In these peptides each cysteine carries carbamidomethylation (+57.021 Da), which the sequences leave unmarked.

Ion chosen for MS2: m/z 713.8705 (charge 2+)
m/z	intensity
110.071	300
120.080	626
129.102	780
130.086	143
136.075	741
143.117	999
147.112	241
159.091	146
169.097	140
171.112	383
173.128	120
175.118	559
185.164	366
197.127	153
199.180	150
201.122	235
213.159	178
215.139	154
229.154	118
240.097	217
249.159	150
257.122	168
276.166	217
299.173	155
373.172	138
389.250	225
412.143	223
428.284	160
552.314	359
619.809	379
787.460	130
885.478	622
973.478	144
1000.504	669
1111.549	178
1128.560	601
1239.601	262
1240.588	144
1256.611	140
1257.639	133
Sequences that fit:
1. GIQQDGLYYLTR, probability 99%
PTMs: none | Theoretical neutral mass: 1425.7252 Da | Intensity explained: 58% | Cleavages seen: 8 of 11 | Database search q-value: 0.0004 | Observed mass: 1425.726 Da | Order not fixed by the main ion series: G1-I2, G6-Y8
Fragment ions:
110.071	300	unknown
120.080	626	unknown
129.102	780	unknown
130.086	143	unknown
136.075	741	imm. Y
143.117	999	a2+
147.112	241	unknown
159.091	146	unknown
169.097	140	unknown
171.112	383	b2+
173.128	120	unknown
175.118	559	y1+
185.164	366	unknown
197.127	153	internal-LT-H2O
199.180	150	unknown
201.122	235	unknown
213.159	178	unknown
215.139	154	internal-LT
229.154	118	unknown
240.097	217	unknown
249.159	150	unknown
257.122	168	internal-QQ
276.166	217	y2+
299.173	155	b3+
373.172	138	unknown
389.250	225	y3+
412.143	223	unknown
428.284	160	unknown
552.314	359	y4+
619.809	379	y10-H2O++
787.460	130	unknown
885.478	622	y7+
973.478	144	unknown
1000.504	669	y8+
1111.549	178	y9-NH3+
1128.560	601	y9+
1239.601	262	y10-NH3+
1240.588	144	unknown
1256.611	140	y10+
1257.639	133	unknown

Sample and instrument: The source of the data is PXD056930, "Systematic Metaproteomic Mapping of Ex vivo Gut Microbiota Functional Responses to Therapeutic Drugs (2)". Protein cleavage by trypsin. How were the spectra acquired? On Orbitrap Exploris 480, using HCD.